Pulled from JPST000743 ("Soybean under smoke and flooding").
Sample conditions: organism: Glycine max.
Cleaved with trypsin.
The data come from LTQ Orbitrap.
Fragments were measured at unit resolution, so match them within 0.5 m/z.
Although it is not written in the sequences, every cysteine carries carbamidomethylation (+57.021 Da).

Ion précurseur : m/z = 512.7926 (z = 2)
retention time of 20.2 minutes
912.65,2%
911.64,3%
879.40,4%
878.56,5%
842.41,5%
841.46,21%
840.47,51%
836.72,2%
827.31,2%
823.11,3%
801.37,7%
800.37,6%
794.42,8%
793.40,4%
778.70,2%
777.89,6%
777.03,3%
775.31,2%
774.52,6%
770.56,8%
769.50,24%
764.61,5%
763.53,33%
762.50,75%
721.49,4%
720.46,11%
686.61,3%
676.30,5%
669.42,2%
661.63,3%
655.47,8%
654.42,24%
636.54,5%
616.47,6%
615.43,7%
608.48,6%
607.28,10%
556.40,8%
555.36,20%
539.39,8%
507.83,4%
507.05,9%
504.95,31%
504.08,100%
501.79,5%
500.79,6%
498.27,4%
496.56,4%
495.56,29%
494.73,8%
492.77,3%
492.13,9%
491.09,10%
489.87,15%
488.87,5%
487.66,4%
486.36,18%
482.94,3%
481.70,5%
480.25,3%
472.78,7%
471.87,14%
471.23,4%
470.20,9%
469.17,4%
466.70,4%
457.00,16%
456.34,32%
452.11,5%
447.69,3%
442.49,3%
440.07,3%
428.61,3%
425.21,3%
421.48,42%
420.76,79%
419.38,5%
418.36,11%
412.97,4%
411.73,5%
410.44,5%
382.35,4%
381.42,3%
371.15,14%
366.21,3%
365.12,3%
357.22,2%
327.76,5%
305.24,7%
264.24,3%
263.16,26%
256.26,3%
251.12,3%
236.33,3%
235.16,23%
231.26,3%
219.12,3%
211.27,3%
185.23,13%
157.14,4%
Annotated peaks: 305.24 y3 +GTK, 418.36 y4 +L, 555.36 y5 +H, 654.42 y6 +V, 769.50 y7 +D, 840.47 y8 +A, 420.76 y8 2+, 456.34 y9 2+ +A, 185.23 b2 +LA, 256.26 b3 +A, 371.15 b4 +D, 470.20 b5 +V, 607.28 b6 +H, 720.46 b7 +L, 878.56 b9 +GT, 157.14 a2, 504.08 p-H2O 2+, 471.23 b5 isotope, 556.40 y5 isotope, 655.47 y6 isotope, 721.49 b7 isotope, 770.56 y7 isotope, 841.46 y8 isotope
Peptide matches:
  LAADVHLGTK | almost certain
Mods: none
Formula: C45H77N13O14
Calculated mass: 1023.5713 Da
Matched intensity: 44%
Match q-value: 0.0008
Peptide ends: one end was not made by the enzyme